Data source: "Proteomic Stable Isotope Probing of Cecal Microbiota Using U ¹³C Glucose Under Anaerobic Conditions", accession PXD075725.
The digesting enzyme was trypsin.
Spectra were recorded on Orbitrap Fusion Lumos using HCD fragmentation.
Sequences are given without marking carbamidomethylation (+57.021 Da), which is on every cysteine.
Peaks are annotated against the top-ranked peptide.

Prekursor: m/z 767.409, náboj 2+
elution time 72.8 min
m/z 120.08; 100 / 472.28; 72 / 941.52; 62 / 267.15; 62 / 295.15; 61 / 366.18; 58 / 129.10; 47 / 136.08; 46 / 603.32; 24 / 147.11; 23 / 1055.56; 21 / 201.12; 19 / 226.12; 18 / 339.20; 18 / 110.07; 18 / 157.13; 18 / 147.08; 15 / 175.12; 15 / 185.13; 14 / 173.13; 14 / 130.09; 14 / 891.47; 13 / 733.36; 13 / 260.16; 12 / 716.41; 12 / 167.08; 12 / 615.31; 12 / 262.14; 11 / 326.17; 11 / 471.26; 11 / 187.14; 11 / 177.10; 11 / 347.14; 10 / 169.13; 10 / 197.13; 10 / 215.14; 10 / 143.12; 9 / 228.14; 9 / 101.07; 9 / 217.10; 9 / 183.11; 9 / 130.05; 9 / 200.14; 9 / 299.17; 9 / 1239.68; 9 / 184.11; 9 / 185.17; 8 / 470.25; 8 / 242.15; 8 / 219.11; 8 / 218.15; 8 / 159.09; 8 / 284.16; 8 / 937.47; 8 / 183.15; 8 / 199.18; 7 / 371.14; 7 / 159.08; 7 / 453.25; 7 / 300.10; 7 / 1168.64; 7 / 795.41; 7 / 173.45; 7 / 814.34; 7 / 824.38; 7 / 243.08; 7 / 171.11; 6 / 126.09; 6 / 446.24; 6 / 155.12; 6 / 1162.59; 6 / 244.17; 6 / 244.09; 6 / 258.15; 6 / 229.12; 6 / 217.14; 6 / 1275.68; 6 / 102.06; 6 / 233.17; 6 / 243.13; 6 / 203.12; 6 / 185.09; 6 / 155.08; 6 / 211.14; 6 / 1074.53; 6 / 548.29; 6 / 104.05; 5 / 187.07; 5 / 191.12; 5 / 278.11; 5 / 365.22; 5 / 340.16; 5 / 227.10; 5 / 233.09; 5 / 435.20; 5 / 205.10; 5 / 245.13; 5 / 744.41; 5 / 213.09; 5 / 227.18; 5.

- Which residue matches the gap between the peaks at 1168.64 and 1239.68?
  Gap: 71.04 | Match: alanine (A) | Residue mass: 71.04

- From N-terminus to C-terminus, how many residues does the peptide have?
  13 residues.

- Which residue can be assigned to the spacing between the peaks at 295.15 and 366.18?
  gap=71.03; residue=alanine (A); residue mass=71.04

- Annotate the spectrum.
  101.07 → imm. Q
104.05 → imm. M
120.08 → imm. F
129.10 → y1-H2O
130.09 → y1-NH3
147.11 → y1
157.13 → internal AL-CO
183.15 → internal PL-CO
185.13 → internal AL
191.12 → internal FA-CO
200.14 → internal LN-CO
201.12 → internal LD-CO
211.14 → internal PL
219.11 → internal FA
226.12 → internal PQ
228.14 → internal LN
229.12 → internal LD
242.15 → internal QI
262.14 → y2
267.15 → a2
295.15 → b2
299.17 → internal ALN
326.17 → internal PLD
339.20 → internal PQI
340.16 → internal NPQ
366.18 → b3
446.24 → internal FALN
453.25 → internal LNPQ
470.25 → internal PQIM
471.26 → y8++
472.28 → y4
603.32 → y5
716.41 → y6
941.52 → y8
1055.56 → y9
1168.64 → y10
1239.68 → y11

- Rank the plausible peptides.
  FFALNPQIMPLDK
Confidence in the match: 99%

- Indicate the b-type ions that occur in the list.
  b2 and b3.

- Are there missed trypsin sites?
  No.

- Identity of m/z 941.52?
  m/z 941.52 corresponds to y8, i.e. the last 8 residues (PQIMPLDK), charge 1+.